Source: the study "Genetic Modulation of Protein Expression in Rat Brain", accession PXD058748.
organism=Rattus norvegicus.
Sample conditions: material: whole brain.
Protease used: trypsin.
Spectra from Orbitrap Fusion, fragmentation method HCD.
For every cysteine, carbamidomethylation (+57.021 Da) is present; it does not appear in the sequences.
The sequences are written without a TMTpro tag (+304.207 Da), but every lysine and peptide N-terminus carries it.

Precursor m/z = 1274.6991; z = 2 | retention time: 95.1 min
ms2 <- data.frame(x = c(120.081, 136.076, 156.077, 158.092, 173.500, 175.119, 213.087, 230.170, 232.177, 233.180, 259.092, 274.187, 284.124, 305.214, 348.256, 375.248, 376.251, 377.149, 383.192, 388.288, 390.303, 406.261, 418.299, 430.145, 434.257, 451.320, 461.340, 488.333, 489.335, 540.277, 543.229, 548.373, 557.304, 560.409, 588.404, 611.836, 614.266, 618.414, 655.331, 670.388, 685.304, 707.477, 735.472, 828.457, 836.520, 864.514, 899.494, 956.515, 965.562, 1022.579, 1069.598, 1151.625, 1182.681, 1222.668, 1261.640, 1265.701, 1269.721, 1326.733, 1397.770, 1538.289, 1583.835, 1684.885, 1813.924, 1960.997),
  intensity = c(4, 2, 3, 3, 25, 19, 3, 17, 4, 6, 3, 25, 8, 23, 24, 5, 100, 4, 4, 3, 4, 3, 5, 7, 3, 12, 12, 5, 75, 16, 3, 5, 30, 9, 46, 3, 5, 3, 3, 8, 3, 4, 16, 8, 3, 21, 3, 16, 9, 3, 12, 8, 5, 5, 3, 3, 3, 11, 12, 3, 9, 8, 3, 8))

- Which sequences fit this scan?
  1. AIVFETGEAGSILGAGTLPGEVR 99%

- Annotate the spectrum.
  [(175.119, "y1"), (274.187, "y2"), (557.304, "y5"), (670.388, "y6"), (828.457, "y8"), (899.494, "y9"), (956.515, "y10"), (1069.598, "y11"), (1182.681, "y12"), (1269.721, "y13"), (1326.733, "y14"), (1397.770, "y15"), (1583.835, "y17"), (1684.885, "y18"), (1813.924, "y19"), (1960.997, "y20"), (376.251, "b1"), (489.335, "b2"), (588.404, "b3"), (735.472, "b4"), (864.514, "b5"), (965.562, "b6"), (1022.579, "b7"), (1151.625, "b8"), (1222.668, "b9"), (158.092, "y1-NH3"), (540.277, "y5-NH3"), (348.256, "a1"), (461.340, "a2"), (560.409, "a3"), (707.477, "a4"), (836.520, "a5"), (1265.701, "parent-H2O²⁺"), (284.124, "int(PGE)"), (383.192, "int(PGEV)"), (120.081, "imm F"), (305.214, "whole tag")]